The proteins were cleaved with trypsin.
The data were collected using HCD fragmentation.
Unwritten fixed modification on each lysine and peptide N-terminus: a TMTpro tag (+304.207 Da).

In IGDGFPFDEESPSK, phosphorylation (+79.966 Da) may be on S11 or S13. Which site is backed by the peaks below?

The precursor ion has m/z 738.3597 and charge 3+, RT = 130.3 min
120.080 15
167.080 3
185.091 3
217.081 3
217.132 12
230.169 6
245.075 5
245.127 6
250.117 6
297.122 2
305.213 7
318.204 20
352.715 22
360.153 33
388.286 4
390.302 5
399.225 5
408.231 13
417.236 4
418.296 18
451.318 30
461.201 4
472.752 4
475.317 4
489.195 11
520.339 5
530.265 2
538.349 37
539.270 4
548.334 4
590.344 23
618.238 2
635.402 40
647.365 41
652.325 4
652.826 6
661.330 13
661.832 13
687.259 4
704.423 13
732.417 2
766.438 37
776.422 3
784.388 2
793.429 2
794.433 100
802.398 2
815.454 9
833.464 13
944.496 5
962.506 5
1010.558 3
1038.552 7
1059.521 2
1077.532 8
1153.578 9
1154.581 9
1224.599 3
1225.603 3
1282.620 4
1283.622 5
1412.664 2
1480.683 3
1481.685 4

The peptide is IGDGFPFDEES(+79.97)PSK, with the modification on S11. There is a fit between y3++ at 318.204, y2 at 538.349 and y3 at 635.402 and S11, and none between y3++ at 318.204, y2 at 538.349 and y3 at 635.402 and S13.

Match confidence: 0.99
Assigned peaks: 120.080: imm(F), 167.080: int PS-H2O, 185.091: int PS, 217.081: int DE-CO, 217.132: int FP-CO, 245.075: int DE, 245.127: int FP, 305.213: whole tag, 318.204: y3++, 352.715: y4-H3PO4++, 360.153: int PFD, 390.302: a1, 417.236: y5-H3PO4++, 418.296: b1, 451.318: y1, 475.317: b2, 489.195: int PFDE, 520.339: y2-H2O, 538.349: y2, 539.270: y7-H3PO4++, 590.344: b3, 618.238: int PFDEE, 635.402: y3, 647.365: b4, 661.330: y9-H3PO4++, 661.832: y9-H3PO4++ M+1, 704.423: y4-H3PO4, 766.438: a5, 776.422: b5-H2O, 784.388: y4-H2O, 794.433: b5, 802.398: y4, 833.464: y5-H3PO4, 962.506: y6-H3PO4, 1010.558: a7, 1038.552: b7, 1077.532: y7-H3PO4, 1153.578: b8, 1154.581: b8 M+1, 1224.599: y8-H3PO4, 1225.603: y8-H3PO4 M+1, 1282.620: b9, 1283.622: b9 M+1, 1480.683: b11-H3PO4, 1481.685: b11-H3PO4 M+1